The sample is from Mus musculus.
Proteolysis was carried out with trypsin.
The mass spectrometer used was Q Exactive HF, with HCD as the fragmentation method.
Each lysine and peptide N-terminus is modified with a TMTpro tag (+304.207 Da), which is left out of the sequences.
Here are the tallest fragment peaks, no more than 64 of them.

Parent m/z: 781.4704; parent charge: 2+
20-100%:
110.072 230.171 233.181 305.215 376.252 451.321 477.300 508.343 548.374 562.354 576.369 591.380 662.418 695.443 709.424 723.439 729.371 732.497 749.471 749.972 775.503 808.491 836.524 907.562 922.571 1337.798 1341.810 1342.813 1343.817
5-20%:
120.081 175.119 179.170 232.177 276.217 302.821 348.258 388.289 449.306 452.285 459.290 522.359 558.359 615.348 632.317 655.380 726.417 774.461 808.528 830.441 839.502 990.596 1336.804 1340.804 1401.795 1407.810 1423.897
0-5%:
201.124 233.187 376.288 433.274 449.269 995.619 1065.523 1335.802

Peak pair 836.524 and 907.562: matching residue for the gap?
Measured gap 71.038 versus residue mass 71.037: a match to alanine (A).

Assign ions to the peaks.
y1 451.321 | y2 508.343 | y3 655.380 | y4 726.417 | y5 839.502 | b1 376.252 | b2 477.300 | b3 576.369 | b4 723.439 | b5 836.524 | b6 907.562 | y3-CH4SO 591.380 | y4-CH4SO 662.418 | y5-CH4SO 775.503 | y6-CH4SO 922.571 | b2-H2O 459.290 | b3-H2O 558.359 | b7-CH4SO 990.596 | a1 348.258 | a2 449.306 | a3 548.374 | a4 695.443 | a5 808.528 | precursor-CH4SO^2+ 749.471 | immonium F 120.081 | cleaved tag 305.215

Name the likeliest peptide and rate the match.
ATVFLAM(ox)GK
Est. probability: 0.99